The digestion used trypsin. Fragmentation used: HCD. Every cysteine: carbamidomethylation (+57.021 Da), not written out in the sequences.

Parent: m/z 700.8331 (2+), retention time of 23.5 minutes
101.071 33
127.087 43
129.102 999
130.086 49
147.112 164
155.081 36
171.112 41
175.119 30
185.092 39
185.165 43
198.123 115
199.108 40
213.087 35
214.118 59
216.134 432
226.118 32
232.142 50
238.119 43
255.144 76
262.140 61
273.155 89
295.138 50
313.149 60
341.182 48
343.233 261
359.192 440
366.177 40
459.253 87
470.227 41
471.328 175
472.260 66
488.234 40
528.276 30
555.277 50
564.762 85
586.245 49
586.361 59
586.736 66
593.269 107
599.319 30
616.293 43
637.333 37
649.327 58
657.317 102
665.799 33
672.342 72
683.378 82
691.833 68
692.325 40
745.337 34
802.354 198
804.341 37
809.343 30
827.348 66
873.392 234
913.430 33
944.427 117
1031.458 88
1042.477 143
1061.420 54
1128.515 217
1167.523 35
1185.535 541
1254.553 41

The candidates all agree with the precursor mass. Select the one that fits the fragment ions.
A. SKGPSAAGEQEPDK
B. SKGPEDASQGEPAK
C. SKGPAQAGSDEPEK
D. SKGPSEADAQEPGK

Candidate A, SKGPSAAGEQEPDK. The counts of b and y ions that match are 22 for A, 10 for B, 10 for C and 11 for D.

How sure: secure
Peaks accounted for: y1 = 147.112, y2 = 262.140, y3 = 359.192, y4 = 488.234, y5 = 616.293, y6 = 745.337, y7 = 802.354, y8 = 873.392, y9 = 944.427, y10 = 1031.458, y11 = 1128.515, y11^2 = 564.762, y12 = 1185.535, y12^2 = 593.269, y13^2 = 657.317, b2 = 216.134, b3 = 273.155, b6 = 528.276, b7 = 599.319, b10 = 913.430, b11 = 1042.477, b13 = 1254.553, y1-18 = 129.102, y1-17 = 130.086, y3-18 = 341.182, y4-18 = 470.227, y12-18 = 1167.523, b2-18 = 198.123, b2-17 = 199.108, b3-18 = 255.144, parent-18^2 = 691.833, parent-17^2 = 692.325, internal GP-28 = 127.087, internal GP = 155.081, internal PS = 185.092, internal PD = 213.087, internal GPSA = 313.149, imm Q = 101.071